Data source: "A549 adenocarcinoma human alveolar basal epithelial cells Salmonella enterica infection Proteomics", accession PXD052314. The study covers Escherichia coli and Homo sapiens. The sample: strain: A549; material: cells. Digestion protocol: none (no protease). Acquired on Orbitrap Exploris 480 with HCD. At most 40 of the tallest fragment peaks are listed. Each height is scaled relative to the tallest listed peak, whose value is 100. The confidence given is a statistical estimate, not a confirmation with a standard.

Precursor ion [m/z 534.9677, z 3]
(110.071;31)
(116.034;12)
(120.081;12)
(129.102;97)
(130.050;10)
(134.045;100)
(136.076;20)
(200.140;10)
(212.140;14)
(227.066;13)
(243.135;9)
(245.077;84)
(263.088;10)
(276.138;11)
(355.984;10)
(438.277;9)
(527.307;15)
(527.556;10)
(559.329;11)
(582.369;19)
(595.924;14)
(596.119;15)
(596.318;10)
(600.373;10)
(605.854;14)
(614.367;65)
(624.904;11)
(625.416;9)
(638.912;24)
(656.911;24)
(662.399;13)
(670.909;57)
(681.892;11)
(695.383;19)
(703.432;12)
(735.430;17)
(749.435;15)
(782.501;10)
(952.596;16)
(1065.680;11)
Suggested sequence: KM[+15.9949]IGIKKVQGGALED
Estimated confidence: 0.90
Modifications: oxidation on M2
Mass error: +0.1 ppm
Explained intensity: 47%
Bonds covered: 5 of 14
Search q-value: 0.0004
Protein match: T-complex protein 1 subunit eta (CCT7, Q99832)
Position in protein: 193-207
Organism: Homo sapiens
Precursor neutral mass: 1601.881 Da
Stretches of unproven order: K1-M2, I3-I5, K6-A12
Fragment ions: 116.034 -> y(1)-H2O, 134.045 -> y(1), 212.140 -> b(2)-CH4SO, 243.135 -> LE internal, 245.077 -> y(2)-H2O, 263.088 -> y(2), 276.138 -> b(2), 559.329 -> b(5), 605.854 -> b(12)-NH3++, 614.367 -> b(12)++, 662.399 -> b(13)-NH3++, 670.909 -> b(13)++, 735.430 -> b(14)++